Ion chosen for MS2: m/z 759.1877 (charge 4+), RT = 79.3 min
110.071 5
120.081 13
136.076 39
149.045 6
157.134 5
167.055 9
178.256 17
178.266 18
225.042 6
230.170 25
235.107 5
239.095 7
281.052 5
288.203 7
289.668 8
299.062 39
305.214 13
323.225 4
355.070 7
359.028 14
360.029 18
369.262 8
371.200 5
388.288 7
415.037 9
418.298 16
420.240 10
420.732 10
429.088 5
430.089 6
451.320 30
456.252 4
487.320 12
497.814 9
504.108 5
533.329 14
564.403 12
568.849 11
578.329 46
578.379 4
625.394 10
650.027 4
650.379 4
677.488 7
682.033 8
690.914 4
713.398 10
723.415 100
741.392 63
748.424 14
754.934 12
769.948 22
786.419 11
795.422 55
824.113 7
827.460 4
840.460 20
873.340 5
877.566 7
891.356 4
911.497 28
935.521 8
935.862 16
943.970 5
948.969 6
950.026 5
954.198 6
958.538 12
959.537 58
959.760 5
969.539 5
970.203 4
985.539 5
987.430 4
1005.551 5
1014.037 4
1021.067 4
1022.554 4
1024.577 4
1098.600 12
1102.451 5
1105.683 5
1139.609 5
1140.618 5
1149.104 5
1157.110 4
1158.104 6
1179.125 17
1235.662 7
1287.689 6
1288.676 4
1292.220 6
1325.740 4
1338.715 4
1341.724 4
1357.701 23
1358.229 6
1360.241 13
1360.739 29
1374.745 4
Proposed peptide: (tmtpro)-K(tmtpro)QEAAIMDYNRDIAEIIK(tmtpro) (confidence 99%)
Monoisotopic mass: 3032.7150 Da
Mass error: +2.2 ppm
Intensity explained: 25%
Source protein: Laminin subunit gamma-1 (Lamc1, P02468)
Residues: 1565-1582
Observed mass: 3032.722 Da
Residues the ladder does not order: Q2-E3, Y9-R11, A14-E15
Explained peaks:
136.076 immonium Y
305.214 intact tag
369.262 b1++
451.320 y1
487.320 y6-NH3++
497.814 b3++
533.329 b4++
564.403 y2
568.849 b5++
625.394 b6++
677.488 y3
682.033 b12+++
690.914 b7++
748.424 b8++
754.934 precursor-NH3++++
769.948 y10++
786.419 b15+++
824.113 b16+++
827.460 y11++
877.566 y5
1014.037 b12-NH3++
1022.554 b12++
1105.683 y7
1149.104 y17++
1179.125 b15++
1235.662 b16++
1292.220 b17++

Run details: Derived from Mus musculus. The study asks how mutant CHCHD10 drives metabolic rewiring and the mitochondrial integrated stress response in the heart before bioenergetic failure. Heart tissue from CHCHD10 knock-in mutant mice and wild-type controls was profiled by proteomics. Protein digestion was performed with trypsin. Instrument used: Orbitrap Fusion Lumos. Fragmentation used: HCD.